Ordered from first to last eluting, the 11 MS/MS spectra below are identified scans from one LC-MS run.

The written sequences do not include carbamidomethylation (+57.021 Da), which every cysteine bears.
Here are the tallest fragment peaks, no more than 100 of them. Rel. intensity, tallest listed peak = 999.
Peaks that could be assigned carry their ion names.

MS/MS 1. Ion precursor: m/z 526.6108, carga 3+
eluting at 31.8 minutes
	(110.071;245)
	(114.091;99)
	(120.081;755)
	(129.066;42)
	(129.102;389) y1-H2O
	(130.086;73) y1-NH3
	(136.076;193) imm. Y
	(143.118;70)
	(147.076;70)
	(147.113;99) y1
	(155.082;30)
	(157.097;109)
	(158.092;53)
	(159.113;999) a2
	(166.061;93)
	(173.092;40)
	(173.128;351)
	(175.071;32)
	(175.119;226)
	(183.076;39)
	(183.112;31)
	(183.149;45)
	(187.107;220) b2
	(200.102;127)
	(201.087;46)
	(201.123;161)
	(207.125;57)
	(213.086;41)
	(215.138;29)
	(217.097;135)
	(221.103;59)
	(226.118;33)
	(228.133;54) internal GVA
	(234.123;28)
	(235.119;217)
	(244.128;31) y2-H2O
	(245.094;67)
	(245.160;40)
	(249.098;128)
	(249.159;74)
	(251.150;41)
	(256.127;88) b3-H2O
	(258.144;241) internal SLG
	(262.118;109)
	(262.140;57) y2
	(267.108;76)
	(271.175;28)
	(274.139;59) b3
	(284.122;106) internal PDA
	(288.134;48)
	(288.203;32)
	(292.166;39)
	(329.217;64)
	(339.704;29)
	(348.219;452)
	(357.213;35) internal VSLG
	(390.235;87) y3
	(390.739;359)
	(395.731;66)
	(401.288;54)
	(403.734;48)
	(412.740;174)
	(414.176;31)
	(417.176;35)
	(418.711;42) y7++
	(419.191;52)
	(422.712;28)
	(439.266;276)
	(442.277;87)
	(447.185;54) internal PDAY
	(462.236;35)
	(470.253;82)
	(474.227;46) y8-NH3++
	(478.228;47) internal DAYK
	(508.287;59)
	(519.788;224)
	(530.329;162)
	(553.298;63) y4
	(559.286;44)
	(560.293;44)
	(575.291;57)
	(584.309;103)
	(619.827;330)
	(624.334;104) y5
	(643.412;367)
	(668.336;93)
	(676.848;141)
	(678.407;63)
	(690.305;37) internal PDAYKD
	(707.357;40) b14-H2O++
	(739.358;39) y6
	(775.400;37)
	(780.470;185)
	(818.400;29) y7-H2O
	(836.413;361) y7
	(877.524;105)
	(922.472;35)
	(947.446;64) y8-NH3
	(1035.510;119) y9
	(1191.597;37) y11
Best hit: SVSLGVAQPDAYKDK
Confidence: confident, 99%
PTMs: none; Calculated monoisotopic mass: 1576.8097 Da; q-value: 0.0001

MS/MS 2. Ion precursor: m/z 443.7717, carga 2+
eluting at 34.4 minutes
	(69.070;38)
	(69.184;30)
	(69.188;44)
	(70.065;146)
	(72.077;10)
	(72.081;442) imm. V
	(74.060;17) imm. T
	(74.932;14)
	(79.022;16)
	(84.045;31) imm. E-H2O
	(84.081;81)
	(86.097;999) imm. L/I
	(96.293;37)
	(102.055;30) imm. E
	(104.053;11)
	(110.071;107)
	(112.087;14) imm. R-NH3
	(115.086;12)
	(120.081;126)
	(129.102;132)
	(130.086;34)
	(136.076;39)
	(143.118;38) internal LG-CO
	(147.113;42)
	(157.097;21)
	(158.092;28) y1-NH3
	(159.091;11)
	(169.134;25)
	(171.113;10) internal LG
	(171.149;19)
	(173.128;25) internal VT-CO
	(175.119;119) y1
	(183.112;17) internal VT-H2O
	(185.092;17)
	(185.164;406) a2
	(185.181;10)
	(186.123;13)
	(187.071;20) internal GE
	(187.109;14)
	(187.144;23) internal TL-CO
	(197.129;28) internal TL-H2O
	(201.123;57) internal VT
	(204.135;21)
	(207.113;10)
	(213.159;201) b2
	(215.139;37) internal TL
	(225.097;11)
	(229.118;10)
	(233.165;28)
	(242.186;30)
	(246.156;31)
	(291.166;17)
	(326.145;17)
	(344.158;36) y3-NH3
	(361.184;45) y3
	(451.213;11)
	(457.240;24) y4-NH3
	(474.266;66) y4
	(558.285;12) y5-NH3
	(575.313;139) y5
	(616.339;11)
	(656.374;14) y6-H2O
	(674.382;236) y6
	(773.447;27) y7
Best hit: IVVTLGER
Confidence: confident, 99%
PTMs: none; Calculated monoisotopic mass: 885.5284 Da; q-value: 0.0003

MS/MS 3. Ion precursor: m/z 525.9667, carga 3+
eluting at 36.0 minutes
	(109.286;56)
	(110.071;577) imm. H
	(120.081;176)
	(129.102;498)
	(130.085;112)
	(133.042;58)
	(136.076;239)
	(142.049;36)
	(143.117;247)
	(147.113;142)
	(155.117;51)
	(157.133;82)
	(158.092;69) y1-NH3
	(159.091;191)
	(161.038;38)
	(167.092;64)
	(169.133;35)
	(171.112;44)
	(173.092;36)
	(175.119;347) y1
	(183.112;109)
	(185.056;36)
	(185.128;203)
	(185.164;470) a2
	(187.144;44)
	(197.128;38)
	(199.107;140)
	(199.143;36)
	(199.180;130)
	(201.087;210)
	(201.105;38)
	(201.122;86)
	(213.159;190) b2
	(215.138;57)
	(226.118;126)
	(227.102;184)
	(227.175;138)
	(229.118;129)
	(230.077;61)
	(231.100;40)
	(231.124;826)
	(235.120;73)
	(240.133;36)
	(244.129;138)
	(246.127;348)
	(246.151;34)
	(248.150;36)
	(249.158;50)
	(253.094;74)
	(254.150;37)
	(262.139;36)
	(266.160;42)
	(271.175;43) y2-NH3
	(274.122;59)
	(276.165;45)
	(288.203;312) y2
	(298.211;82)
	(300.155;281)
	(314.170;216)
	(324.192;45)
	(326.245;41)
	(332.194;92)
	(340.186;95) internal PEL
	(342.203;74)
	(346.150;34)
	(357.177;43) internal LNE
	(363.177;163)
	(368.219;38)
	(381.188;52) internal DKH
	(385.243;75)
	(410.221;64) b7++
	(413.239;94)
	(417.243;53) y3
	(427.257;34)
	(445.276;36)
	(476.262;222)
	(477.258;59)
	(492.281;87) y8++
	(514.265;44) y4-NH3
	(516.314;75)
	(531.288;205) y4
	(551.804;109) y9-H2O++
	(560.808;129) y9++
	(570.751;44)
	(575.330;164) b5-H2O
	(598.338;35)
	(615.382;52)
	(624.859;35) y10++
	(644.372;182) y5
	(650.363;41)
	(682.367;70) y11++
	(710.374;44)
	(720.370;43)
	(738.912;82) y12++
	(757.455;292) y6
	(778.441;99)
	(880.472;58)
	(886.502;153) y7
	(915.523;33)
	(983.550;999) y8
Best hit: VLDKHPELLNEIR
Confidence: confident, 99%
PTMs: none; Calculated monoisotopic mass: 1574.8780 Da; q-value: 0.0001

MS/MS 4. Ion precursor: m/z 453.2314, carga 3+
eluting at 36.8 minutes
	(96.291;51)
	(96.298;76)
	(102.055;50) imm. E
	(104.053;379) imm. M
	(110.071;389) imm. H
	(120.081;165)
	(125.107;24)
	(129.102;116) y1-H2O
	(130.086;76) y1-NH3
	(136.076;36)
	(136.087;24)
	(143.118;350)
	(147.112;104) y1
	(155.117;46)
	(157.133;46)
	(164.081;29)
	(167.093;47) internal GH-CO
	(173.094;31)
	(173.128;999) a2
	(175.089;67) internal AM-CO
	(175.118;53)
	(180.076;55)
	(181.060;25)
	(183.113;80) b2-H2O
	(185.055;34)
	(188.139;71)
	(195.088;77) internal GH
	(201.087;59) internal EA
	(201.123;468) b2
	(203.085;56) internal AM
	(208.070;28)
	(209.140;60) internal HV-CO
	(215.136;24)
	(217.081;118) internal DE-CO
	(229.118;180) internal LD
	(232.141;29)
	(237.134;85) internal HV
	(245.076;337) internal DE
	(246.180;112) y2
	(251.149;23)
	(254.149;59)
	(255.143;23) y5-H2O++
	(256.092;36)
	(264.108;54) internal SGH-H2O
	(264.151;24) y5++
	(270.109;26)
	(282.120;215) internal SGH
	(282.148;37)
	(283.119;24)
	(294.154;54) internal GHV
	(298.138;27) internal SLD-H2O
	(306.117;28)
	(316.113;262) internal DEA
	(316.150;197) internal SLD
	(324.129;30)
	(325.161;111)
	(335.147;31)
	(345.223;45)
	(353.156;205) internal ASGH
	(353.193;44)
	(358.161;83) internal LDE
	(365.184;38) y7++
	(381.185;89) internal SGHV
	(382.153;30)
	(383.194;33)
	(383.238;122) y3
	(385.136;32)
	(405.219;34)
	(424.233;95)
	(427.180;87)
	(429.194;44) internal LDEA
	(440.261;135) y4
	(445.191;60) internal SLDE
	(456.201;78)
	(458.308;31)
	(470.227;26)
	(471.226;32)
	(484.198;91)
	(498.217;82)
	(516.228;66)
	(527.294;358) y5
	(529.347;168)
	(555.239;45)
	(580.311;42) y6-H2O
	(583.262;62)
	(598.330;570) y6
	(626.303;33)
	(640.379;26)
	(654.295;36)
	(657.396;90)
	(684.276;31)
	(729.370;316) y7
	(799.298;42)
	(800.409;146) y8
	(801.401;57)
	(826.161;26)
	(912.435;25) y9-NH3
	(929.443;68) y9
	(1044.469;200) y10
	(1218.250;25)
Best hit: ISLDEAMASGHVK
Confidence: confident, 99%
PTMs: none; Calculated monoisotopic mass: 1356.6708 Da; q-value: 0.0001

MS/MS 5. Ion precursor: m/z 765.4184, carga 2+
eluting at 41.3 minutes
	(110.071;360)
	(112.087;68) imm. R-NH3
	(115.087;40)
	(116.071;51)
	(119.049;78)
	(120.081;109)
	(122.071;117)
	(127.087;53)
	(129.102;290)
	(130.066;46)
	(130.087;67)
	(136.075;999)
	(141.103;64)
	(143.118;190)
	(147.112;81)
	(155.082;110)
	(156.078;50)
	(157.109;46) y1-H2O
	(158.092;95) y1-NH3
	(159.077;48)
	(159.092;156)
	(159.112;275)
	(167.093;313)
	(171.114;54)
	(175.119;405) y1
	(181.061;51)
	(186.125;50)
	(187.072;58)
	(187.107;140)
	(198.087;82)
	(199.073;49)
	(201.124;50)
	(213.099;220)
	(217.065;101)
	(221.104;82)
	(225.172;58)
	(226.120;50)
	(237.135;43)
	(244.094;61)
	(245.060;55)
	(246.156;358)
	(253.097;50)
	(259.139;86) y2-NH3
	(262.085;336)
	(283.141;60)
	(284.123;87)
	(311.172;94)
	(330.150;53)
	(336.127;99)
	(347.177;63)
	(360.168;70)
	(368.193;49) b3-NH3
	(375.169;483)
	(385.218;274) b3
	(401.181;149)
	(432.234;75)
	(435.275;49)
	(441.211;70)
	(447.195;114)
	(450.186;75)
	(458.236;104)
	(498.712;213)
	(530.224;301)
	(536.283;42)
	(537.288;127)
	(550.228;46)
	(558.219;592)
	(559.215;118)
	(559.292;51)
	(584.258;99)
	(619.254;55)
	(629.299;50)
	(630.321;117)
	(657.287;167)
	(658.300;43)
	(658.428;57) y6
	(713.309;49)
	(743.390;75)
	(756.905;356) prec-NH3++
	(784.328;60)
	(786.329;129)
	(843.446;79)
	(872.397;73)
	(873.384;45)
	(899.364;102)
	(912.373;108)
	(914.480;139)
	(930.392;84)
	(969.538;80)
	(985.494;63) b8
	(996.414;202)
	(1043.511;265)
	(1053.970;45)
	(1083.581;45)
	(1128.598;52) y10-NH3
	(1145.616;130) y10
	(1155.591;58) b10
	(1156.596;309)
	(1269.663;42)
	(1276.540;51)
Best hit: RIDQTEEILGVTR
Confidence: probable, 90%
PTMs: none; Calculated monoisotopic mass: 1528.8209 Da; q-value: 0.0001

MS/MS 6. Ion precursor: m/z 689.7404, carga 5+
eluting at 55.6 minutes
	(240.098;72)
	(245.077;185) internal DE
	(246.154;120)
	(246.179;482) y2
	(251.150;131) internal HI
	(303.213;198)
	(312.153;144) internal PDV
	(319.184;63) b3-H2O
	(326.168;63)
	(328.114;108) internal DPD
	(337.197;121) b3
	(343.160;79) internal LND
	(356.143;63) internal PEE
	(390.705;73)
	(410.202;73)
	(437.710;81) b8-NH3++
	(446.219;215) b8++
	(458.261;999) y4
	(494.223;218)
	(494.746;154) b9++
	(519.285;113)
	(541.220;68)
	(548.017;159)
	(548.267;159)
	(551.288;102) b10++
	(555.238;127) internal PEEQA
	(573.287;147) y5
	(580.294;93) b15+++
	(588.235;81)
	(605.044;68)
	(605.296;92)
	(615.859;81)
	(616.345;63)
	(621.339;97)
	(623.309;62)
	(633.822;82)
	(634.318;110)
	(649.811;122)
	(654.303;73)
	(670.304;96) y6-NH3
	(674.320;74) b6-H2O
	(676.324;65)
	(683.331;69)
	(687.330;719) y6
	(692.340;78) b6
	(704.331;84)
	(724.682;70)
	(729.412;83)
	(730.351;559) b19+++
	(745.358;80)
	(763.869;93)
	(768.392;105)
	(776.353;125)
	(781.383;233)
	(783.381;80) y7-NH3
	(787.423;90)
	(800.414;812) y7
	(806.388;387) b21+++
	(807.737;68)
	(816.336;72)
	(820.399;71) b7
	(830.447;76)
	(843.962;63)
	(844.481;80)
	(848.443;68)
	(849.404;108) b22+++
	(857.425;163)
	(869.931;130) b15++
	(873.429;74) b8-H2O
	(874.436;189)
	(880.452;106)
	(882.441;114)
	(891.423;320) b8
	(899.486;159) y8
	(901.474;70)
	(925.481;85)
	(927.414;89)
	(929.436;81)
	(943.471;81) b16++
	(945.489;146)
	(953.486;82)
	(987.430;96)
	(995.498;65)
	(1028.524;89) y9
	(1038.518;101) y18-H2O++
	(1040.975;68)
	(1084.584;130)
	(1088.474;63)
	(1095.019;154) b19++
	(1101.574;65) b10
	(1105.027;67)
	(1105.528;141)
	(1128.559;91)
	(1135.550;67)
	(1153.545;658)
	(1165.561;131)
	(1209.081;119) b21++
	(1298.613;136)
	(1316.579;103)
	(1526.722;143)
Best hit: HAKPEEQAPIYSHIHFTSDLDEVLNDPDVK
Confidence: confident, 99%
PTMs: none; Calculated monoisotopic mass: 3443.6634 Da; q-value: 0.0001

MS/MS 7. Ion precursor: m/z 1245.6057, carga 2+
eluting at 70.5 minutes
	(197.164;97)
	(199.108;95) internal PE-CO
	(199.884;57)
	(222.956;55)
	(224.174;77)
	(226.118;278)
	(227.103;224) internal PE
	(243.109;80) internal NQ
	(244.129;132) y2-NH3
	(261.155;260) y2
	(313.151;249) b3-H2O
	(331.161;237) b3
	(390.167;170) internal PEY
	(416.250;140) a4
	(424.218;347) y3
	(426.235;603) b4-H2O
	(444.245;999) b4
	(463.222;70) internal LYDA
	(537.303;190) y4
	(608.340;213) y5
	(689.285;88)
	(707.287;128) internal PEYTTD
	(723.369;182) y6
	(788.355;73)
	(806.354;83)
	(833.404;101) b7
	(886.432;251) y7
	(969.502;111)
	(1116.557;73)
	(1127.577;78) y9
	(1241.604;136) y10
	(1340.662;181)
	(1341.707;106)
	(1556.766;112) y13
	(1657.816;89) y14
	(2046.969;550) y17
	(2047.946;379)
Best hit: SDKLPEYTTDVNQLYDALYNK
Confidence: confident, 99%
PTMs: none; Calculated monoisotopic mass: 2489.1962 Da; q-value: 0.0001

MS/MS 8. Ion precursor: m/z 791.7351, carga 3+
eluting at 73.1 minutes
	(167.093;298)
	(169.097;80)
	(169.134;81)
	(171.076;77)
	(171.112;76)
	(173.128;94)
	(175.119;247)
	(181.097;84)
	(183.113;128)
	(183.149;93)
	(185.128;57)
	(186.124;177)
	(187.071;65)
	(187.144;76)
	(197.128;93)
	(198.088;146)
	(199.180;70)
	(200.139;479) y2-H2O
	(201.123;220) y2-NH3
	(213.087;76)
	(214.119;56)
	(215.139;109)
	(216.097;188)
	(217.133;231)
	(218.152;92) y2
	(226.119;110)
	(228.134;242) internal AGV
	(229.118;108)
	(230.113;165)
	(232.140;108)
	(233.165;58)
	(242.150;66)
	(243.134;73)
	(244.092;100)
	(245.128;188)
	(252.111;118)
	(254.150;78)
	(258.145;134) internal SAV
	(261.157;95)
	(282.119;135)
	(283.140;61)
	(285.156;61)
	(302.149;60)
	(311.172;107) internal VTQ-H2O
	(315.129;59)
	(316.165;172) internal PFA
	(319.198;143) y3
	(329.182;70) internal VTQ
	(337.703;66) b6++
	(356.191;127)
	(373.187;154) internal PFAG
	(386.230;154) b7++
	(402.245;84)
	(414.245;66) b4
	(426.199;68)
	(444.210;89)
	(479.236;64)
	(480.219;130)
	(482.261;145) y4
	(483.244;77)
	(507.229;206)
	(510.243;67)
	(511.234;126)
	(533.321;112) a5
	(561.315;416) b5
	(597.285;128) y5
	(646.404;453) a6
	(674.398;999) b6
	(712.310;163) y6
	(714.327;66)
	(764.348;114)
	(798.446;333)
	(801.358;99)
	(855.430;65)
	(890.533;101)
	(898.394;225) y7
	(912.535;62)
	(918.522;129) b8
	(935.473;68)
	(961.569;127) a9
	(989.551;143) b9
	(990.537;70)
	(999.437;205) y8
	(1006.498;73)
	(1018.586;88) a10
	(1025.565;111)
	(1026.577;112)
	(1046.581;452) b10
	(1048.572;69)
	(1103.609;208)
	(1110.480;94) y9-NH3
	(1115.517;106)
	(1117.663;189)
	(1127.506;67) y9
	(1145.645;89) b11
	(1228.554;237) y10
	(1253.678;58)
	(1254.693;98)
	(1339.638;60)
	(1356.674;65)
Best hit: RSAVFIPFAGVTQTWDDYTAK
Confidence: confident, 99%
PTMs: none; Calculated monoisotopic mass: 2372.1801 Da; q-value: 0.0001

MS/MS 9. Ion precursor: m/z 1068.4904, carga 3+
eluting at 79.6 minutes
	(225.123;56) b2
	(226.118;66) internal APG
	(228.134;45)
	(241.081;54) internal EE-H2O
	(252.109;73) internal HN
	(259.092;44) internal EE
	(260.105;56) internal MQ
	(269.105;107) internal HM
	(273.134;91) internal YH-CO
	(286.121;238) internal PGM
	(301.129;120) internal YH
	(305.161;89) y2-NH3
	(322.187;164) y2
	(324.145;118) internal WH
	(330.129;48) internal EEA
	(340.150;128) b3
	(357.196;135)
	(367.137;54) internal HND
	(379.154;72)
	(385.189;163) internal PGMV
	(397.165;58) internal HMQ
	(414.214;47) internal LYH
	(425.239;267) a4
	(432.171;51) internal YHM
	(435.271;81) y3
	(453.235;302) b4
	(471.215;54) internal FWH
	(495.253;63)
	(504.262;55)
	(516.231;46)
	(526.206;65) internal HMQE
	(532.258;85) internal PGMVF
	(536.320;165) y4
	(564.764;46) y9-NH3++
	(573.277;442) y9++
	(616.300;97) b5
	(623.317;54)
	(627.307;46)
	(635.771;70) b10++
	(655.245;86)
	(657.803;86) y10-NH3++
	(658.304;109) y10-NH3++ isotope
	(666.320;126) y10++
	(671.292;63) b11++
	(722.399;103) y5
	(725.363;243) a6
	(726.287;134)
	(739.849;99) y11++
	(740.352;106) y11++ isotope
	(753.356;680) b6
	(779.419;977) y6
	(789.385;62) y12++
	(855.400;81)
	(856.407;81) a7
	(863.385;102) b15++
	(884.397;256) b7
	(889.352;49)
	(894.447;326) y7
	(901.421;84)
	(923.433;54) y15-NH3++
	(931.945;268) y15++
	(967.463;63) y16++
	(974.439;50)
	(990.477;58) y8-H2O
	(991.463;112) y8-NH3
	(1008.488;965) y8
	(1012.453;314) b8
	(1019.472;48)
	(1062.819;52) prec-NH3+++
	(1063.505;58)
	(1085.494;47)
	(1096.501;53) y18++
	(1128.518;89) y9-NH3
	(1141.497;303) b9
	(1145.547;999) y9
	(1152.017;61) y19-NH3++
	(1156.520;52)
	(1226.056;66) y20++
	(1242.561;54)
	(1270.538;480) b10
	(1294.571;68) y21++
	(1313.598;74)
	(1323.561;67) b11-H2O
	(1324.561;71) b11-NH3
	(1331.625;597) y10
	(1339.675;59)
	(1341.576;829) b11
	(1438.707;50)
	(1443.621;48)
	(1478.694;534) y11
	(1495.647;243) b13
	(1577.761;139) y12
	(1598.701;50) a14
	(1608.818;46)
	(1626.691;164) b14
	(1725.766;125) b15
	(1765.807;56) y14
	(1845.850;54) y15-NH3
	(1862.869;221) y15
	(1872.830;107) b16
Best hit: [-17.0265]-QLDLYHMQEEAPGMVFWHNDGWTIFR
Confidence: confident, 99%
PTMs: cyclisation to pyroglutamate on the N-terminus; Calculated monoisotopic mass: 3202.4429 Da; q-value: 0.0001

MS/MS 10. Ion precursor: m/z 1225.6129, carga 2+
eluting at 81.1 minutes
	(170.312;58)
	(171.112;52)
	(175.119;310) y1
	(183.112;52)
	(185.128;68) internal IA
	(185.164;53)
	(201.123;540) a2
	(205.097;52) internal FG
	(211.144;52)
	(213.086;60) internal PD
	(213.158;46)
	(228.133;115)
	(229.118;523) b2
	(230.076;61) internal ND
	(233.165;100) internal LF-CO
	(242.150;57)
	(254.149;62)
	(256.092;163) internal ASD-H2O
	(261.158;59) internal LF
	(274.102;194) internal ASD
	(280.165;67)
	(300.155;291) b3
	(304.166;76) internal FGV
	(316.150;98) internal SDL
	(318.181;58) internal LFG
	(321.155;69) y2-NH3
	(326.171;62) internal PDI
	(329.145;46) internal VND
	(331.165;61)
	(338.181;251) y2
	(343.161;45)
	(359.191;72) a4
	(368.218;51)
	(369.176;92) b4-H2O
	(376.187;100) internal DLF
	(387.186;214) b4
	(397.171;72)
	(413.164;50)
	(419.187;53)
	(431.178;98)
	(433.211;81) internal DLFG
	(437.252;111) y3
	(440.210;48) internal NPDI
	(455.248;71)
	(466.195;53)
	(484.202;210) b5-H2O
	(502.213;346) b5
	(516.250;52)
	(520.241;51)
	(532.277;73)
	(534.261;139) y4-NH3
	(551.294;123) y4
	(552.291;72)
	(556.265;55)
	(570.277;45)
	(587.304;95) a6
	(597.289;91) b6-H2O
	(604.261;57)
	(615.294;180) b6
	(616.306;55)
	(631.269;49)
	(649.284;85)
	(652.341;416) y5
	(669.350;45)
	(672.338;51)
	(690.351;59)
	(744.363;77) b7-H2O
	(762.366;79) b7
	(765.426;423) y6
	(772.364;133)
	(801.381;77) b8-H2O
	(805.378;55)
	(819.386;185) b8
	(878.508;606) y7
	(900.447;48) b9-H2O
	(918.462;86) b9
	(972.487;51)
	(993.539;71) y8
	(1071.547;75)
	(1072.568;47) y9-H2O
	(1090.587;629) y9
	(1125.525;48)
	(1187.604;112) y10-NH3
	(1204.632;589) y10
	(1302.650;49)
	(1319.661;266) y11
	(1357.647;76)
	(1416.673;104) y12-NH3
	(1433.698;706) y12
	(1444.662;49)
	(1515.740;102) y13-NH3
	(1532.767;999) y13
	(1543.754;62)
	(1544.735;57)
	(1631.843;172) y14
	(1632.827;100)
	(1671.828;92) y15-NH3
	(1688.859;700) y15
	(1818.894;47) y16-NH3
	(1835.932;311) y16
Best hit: DIASDLFGVVNDNPDIITNVYR
Confidence: confident, 99%
PTMs: none; Calculated monoisotopic mass: 2449.2125 Da; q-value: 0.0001

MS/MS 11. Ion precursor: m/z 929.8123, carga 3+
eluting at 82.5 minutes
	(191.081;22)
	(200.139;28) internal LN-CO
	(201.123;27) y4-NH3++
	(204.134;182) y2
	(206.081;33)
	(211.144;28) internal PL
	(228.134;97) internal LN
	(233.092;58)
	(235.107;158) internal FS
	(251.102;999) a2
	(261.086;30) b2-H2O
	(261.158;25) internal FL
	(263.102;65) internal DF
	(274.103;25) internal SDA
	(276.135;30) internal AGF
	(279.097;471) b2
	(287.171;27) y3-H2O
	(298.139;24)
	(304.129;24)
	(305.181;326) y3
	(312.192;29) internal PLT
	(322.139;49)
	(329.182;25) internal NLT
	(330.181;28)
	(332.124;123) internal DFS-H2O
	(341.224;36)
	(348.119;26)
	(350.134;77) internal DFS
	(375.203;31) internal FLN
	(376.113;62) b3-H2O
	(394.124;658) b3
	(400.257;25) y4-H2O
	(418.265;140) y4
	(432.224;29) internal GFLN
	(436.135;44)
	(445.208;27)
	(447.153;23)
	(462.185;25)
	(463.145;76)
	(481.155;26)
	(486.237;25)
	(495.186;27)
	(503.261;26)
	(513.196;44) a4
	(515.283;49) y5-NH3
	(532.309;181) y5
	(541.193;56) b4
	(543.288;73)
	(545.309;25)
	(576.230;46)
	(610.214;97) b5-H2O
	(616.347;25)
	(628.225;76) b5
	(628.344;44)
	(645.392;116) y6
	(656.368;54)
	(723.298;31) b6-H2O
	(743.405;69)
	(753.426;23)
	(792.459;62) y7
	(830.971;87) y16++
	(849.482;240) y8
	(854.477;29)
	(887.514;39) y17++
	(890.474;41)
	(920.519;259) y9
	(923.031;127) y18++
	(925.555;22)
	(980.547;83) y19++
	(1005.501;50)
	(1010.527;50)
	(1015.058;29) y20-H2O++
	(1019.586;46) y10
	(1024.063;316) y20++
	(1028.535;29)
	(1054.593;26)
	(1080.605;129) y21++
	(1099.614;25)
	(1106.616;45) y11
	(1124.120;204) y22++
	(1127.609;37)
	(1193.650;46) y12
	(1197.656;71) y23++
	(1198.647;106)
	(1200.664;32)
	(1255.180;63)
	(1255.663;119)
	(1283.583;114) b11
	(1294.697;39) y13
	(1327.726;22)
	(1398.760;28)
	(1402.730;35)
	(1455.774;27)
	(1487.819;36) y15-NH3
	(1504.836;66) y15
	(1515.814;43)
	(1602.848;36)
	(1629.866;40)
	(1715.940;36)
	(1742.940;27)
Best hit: DYDFSISDALRPLTSSVAGFLNLTGK
Confidence: confident, 99%
PTMs: none; Calculated monoisotopic mass: 2786.4127 Da; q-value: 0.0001

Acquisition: Sample: Escherichia coli. Digestion of the proteins employed trypsin. Peptides were fragmented with HCD and the spectra were recorded on Q Exactive.